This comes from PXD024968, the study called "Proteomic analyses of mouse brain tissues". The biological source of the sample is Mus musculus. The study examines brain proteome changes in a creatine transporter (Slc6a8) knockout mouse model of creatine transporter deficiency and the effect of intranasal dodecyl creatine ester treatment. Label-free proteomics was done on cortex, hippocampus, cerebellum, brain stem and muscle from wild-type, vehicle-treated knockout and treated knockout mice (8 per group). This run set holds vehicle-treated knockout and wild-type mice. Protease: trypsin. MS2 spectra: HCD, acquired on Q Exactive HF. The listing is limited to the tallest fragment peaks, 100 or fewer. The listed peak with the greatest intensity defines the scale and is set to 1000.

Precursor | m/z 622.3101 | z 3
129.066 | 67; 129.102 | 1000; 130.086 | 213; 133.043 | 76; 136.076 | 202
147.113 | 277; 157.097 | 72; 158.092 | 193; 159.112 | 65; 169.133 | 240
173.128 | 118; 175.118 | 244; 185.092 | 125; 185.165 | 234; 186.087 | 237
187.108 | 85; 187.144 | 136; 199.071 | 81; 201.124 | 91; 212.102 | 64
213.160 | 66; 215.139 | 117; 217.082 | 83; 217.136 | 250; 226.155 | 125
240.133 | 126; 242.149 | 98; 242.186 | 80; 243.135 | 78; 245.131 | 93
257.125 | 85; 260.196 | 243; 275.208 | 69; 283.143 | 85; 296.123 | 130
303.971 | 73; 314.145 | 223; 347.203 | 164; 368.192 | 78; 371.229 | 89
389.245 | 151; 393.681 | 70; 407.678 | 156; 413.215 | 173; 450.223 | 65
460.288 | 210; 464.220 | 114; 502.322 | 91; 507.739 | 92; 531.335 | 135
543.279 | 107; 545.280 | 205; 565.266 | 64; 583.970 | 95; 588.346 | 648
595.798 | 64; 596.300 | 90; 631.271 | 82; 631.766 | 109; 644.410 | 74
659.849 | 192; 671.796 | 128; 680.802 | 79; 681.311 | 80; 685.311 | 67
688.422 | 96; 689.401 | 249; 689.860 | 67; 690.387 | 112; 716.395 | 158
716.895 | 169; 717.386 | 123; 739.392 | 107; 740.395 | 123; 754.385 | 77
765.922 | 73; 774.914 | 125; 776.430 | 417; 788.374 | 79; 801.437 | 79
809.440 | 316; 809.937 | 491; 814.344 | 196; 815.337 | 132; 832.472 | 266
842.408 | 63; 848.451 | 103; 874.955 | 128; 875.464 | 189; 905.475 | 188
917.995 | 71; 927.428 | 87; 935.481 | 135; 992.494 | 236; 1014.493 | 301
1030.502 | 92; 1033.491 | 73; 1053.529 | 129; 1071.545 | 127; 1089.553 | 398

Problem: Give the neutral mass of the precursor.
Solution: 1863.908 Da [(m/z − 1.00728) × 3].

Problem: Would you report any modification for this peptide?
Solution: Nope.

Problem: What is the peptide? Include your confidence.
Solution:
1. NAAGVFSEPSESTGAITAR	fairly confident

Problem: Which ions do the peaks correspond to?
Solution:
y6+	588.346
y8+	776.430
y11+	1089.553
y7+	689.401
y1+	175.118
b2+	186.087
y10+	992.494
b4+	314.145
y4+	460.288
y11++	545.280
a2+	158.092
y9+	905.475
b5+	413.215
y3+	347.203
y11-H2O+	1071.545
internal GAI	242.149
b3+	257.125
Likely interfering peptide: HFRDEELSC(cam)SVLELK, charge 3, m/z 621.31; its peaks: y1+ 147.113, y2+ 260.196, y4+ 502.322, y6+ 688.422, b6+ 814.344, y7+ 848.451, b7+ 927.428, y8+ 935.481